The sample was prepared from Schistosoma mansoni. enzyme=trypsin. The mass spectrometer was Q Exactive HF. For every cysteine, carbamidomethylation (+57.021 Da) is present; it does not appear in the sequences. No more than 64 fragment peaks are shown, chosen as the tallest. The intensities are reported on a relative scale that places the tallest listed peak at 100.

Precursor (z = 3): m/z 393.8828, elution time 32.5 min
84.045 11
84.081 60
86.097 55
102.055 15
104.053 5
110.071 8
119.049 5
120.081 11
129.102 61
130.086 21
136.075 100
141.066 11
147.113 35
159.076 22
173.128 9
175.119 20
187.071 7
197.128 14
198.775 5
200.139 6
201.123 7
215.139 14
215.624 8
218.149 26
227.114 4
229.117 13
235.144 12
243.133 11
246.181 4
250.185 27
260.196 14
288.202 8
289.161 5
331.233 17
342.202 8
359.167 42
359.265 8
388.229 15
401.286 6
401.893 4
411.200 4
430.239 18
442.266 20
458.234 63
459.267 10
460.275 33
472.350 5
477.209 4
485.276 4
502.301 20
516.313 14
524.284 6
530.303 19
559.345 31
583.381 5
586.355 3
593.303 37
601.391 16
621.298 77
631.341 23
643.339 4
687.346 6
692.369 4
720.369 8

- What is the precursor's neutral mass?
  1178.627 Da, found by subtracting 1.00728 from the m/z and multiplying the difference by 3.

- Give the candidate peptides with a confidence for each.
  SRDVYVEIAK, very high, 99%

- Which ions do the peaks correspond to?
  147.113  y1
218.149  y2
331.233  y3
460.275  y4
559.345  y5
359.167  b3
458.234  b4
621.298  b5
720.369  b6
129.102  y1-H2O
130.086  y1-NH3
200.139  y2-H2O
201.123  y2-NH3
442.266  y4-H2O
227.114  b2-NH3
430.239  a4
593.303  a5
692.369  a6
215.139  internal EI-CO
229.117  internal VE
243.133  internal EI
342.202  internal VEI
84.045  immonium E-H2O
84.081  immonium K-NH3
86.097  immonium L/I
102.055  immonium E
136.075  immonium Y